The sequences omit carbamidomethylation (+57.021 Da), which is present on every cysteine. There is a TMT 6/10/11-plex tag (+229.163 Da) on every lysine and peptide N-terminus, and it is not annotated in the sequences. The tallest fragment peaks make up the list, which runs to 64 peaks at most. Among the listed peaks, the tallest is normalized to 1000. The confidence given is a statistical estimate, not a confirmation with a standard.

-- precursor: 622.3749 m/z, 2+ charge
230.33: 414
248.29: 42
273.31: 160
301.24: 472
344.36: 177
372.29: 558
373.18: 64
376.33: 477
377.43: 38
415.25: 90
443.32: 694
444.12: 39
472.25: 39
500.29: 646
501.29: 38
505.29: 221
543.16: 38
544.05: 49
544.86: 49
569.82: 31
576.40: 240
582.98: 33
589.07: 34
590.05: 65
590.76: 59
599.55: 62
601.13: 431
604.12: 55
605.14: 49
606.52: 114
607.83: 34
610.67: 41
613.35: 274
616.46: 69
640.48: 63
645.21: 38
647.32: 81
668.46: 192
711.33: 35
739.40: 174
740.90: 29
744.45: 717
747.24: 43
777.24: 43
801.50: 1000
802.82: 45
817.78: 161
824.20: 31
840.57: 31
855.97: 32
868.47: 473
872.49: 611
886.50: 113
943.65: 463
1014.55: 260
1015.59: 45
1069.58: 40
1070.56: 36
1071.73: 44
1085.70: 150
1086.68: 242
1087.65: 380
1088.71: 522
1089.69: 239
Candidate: AAAGPAAEK
How sure: confident
PTMs: only the fixed ones
Molecular formula: C49[13C]8H96N12[15N]2O16
Error: +1.2 ppm
Neutral mass: 1242.735 Da
Fragment annotation: y6 (801.50), y5 (744.45), b3 (443.32), b4 (500.29), y7 (872.49), b2 (372.29), y1 (376.33), b8 (868.47), b1 (301.24), y8 (943.65), precursor-H2O++ (613.35), y3 (576.40), y2 (505.29), b6 (668.46), a2 (344.36), b7 (739.40), a1 (273.31), a3 (415.25), y4 (647.32), b2 isotope (373.18), a6 (640.48), y1 isotope (377.43), b4 isotope (501.29), a8 (840.57)

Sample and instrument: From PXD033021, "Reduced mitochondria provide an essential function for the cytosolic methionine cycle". Derived from Paratrimastix pyriformis. Conditions of this sample: material: cells; tmt channels: differential centrifugation subcellular fractions (LOPIT). The proteins underwent trypsin digestion. Measured on Orbitrap Fusion (CID). Low-resolution MS/MS; allow 0.5 m/z on fragment masses.